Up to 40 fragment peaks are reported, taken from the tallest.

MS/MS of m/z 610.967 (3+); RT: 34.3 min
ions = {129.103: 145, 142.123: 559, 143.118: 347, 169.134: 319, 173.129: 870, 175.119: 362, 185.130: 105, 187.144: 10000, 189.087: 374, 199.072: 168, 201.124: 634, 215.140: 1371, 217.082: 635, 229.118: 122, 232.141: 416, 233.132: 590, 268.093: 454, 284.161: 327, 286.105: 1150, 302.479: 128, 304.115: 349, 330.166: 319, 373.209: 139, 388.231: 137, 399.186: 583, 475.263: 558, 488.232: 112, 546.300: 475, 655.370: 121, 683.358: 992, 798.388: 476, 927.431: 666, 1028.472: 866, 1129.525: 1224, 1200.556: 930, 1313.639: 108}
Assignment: TIDTSLATTEDHASGVGR
P(correct): 0.99
Mods: none | Monoisotopic mass: 1829.8755 Da | Share of listed intensity explained: 86% | Backbone bonds with an ion: 14 of 17 | Precursor neutral mass: 1829.879 Da | Stretches of unproven order: T1-I2, T4-S5, G15-V16
Peak labels: internal SL-CO at 173.129, y1 at 175.119, internal LA at 185.130, a2 at 187.144, internal TS at 189.087, internal DT-H2O at 199.072, internal SL at 201.124, b2 at 215.140, internal DT at 217.082, internal ID at 229.118, y2 at 232.141, internal DTS-H2O at 286.105, internal DTS at 304.115, b3 at 330.166, internal TSLA at 373.209, y4 at 388.231, y5 at 475.263, y6 at 546.300, y7 at 683.358, y8 at 798.388, y9 at 927.431, y10 at 1028.472, y11 at 1129.525, y12 at 1200.556, y13 at 1313.639

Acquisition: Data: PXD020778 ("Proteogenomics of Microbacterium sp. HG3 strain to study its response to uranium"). The sample is from Microbacterium sp. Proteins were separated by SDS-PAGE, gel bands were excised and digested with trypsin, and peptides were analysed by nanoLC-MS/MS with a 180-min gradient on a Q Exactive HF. Sample conditions: strain: HG3. The proteins had been digested by trypsin. Measurements were performed with Q Exactive HF as the instrument.